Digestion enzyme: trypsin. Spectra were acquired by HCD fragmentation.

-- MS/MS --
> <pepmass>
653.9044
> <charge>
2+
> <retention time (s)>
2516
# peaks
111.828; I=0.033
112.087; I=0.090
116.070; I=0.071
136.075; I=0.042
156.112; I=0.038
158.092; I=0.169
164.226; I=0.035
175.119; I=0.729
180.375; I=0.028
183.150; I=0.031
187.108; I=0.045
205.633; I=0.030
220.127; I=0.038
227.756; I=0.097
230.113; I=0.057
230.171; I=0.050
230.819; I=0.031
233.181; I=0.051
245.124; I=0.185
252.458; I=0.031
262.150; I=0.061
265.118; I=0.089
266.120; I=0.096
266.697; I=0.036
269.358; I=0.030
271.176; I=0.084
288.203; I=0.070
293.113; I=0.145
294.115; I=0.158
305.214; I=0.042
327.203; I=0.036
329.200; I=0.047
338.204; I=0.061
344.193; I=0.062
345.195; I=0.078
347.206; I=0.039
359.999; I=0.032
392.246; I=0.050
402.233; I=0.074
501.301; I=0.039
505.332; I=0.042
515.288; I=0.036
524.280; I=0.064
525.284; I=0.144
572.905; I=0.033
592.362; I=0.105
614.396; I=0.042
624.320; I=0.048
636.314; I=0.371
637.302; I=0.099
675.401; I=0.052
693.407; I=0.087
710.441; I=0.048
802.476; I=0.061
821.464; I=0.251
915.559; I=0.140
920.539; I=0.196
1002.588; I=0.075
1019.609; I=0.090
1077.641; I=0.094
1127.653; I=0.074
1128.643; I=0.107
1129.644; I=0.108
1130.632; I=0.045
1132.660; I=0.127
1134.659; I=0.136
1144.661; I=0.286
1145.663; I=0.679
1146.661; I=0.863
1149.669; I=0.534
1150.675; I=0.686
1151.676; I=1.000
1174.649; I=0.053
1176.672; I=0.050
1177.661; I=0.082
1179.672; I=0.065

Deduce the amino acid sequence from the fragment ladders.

Precursor (2+) at m/z 653.9044: neutral mass 1305.794 Da.

y ladder as read from the C-terminus, with water plus a proton (19.018) as the base:
y1 175.119: +156.101 = R
y2 288.203: +113.084 = L/I
y? 614.396: +326.193 = a gap (residues unknown)
y? 802.476: +188.080 = possibly G + M, or S + T (order not shown)
y? 915.559: +113.083 = L/I
Last y ion to MH+: 391.24 = S with the terminal +304.21

The b series is read from the N-terminus and starts from a proton (1.007):
b1 392.246: +391.239 = S with the terminal +304.21
b2 505.332: +113.086 = L/I
b3 592.362: +87.030 = S
b4 693.407: +101.045 = T
b5 821.464: +128.057 = Q
b6 920.539: +99.075 = V
b7 1019.609: +99.070 = V
Step from the last b ion to MH+ less water: 269.18 = possibly L/I + R (order not shown)

Result: [+304.2071]-SLSTQVVLR, 1305.794 Da (calculated). The mass differences alone cannot distinguish L from I.

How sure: firm, 99%
Identified fragments:
112.087: immonium R-NH3
158.092: y1-NH3
175.119: y1
271.176: y2-NH3
288.203: y2
305.214: cleaved tag
327.203: internal QVV
392.246: b1
505.332: b2
592.362: b3
614.396: y5
675.401: b4-H2O
693.407: b4
802.476: y7
821.464: b5
915.559: y8
920.539: b6
1002.588: b7-NH3
1019.609: b7